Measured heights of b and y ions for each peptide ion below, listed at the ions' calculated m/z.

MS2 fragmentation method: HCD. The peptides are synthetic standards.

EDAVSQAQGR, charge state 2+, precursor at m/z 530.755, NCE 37
175.119 5 y1
232.140 8 y2
245.077 23 b2
316.114 18 b3
360.199 7 y3
415.182 2 b4
431.236 20 y4
559.295 14 y5
646.327 100 y6
745.395 18 y7
816.432 13 y8
931.459 2 y9

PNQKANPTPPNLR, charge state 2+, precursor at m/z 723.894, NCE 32
175.119 12 y1
212.103 24 b2
327.172 3 b6²⁺
340.162 29 b3
468.257 11 b4
499.299 7 y4
539.294 17 b5
554.317 8 y10²⁺
596.352 46 y5
618.346 6 y11²⁺
653.337 23 b6
675.368 6 y12²⁺
697.399 6 y6
794.452 100 y7
851.437 11 b8
908.495 47 y8
979.532 65 y9
1107.627 21 y10
1235.686 4 y11

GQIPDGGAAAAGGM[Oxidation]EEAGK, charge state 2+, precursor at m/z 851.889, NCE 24
186.087 23 b2
204.134 2 y2
275.171 2 y3
299.171 9 b3
625.294 1 b7
696.331 2 b8
702.807 100 y16²⁺
759.349 21 y17²⁺
767.368 2 b9
794.335 8 y8
838.405 3 b10
865.372 7 y9
909.442 2 b11
936.409 7 y10
1007.446 6 y11
1078.483 2 y12
1135.505 2 y13
1192.526 5 y14
1307.553 3 y15
1404.606 34 y16

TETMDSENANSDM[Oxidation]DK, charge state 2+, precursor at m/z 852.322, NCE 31
147.113 28 y1
231.098 100 b2
262.140 30 y2
332.145 56 b3
409.175 19 y3
524.202 15 y4
611.234 32 y5
725.277 29 y6
796.314 29 y7
910.357 34 y8
1039.400 16 y9
1126.432 32 y10
1241.459 44 y11
1372.499 26 y12
1473.547 24 y13

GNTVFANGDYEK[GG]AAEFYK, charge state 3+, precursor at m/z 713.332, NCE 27
147.113 15 y1
172.072 20 b2
273.119 33 b3
310.176 12 y2
372.188 11 b4
457.245 19 y3
485.753 6 y7²⁺
586.287 15 y4
631.806 9 y9²⁺
657.324 22 y5
689.320 3 y10²⁺
717.830 11 y11²⁺
728.361 29 y6
774.852 31 y12²⁺
810.370 35 y13²⁺
883.905 100 y14²⁺
933.439 20 y15²⁺
970.499 16 y7
983.963 10 y16²⁺
1039.448 4 b10
1099.542 13 y8
1262.605 11 y9
1377.632 4 y10
1434.654 11 y11
1548.697 4 y12

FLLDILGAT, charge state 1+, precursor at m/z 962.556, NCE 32
191.103 2 y2
261.160 54 b2
361.208 5 y4
374.244 23 b3
489.271 100 b4
602.355 28 b5
715.439 3 b6
772.460 2 b7
843.497 2 b8

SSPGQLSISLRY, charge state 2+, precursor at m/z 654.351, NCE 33
175.071 3 b2
182.081 5 y1
329.146 1 b4
338.182 2 y2
451.266 2 y3
490.282 2 y8²⁺
538.298 11 y4
567.319 100 y10²⁺
570.288 2 b6
610.835 3 y11²⁺
651.382 7 y5
738.414 35 y6
851.499 25 y7
979.557 7 y8
1036.579 16 y9
1133.631 10 y10

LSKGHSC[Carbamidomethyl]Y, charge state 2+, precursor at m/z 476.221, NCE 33
182.081 34 y1
201.123 20 b2
262.153 3 b5²⁺
305.669 4 b6²⁺
342.112 26 y2
376.163 18 y6²⁺
385.684 9 b7²⁺
419.679 49 y7²⁺
429.144 11 y3
523.299 16 b5
566.203 19 y4
610.331 12 b6
623.224 46 y5
751.319 53 y6
770.361 5 b7
838.351 100 y7

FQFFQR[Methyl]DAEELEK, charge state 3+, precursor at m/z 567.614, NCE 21
276.134 25 b2
423.203 2 b3
502.256 1 y8²⁺
566.286 3 y9²⁺
639.820 14 y10²⁺
713.344 100 b11²⁺
777.383 8 y12²⁺

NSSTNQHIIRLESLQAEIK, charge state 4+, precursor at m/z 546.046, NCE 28
147.113 15 y1
202.082 20 b2
260.197 32 y2
389.239 1 y3
460.277 16 y4
517.307 7 y13³⁺
588.335 14 y5
593.843 9 y10²⁺
598.007 21 y15³⁺
631.690 54 y16³⁺
650.385 21 y11²⁺
660.701 100 y17³⁺
689.711 65 y18³⁺
697.363 3 b12²⁺
706.927 19 y12²⁺
740.879 1 b13²⁺
775.457 19 y13²⁺
788.451 6 y7
839.486 5 y14²⁺
861.450 7 b15²⁺
896.507 7 y15²⁺
917.494 3 y8
1030.578 1 y9

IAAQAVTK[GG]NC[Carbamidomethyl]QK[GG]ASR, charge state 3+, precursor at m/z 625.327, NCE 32
175.119 12 y1
185.128 91 b2
256.166 17 b3
262.151 29 y2
333.188 45 y3
455.261 10 b5
575.326 35 y4
610.302 47 y8²⁺
660.826 92 y9²⁺
703.385 22 y5
710.360 47 y10²⁺
745.878 81 y11²⁺
845.426 52 y13²⁺
863.415 49 y6
880.945 35 y14²⁺
977.458 100 y7
1219.596 35 y8
1320.644 51 y9
1419.712 10 y10

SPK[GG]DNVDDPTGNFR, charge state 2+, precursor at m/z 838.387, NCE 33
175.119 4 y1
185.092 4 b2
322.187 4 y2
427.230 26 b3
436.230 2 y3
493.252 7 y4
542.257 8 b4
594.299 3 y5
656.300 4 b5
691.352 100 y6
746.345 4 y12²⁺
755.368 8 b6
794.871 20 y13²⁺
806.379 21 y7
870.395 2 b7
921.406 29 y8
985.422 7 b8
1020.474 11 y9
1134.517 22 y10
1249.544 30 y11
1491.682 8 y12

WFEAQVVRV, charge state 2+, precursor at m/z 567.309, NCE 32
274.187 7 y2
334.155 10 b2
373.256 10 y3
463.198 5 b3
472.324 13 y4
534.235 1 b4
600.383 20 y5
671.420 47 y6
800.462 100 y7
947.531 54 y8

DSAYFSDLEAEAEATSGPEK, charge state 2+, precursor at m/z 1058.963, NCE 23
274.103 19 b3
430.230 46 y4
437.167 54 b4
517.262 50 y5
584.235 56 b5
618.309 49 y6
689.346 40 y7
786.294 14 b7
818.389 37 y8
840.884 13 y16²⁺
889.426 96 y9
899.378 51 b8
922.415 39 y17²⁺
957.934 15 y18²⁺
1018.469 90 y10
1028.421 48 b9
1089.506 100 y11
1099.458 42 b10
1218.548 91 y12
1228.500 19 b11
1299.538 16 b12
1331.633 42 y13
1446.659 13 y14
1533.692 47 y15
1680.760 14 y16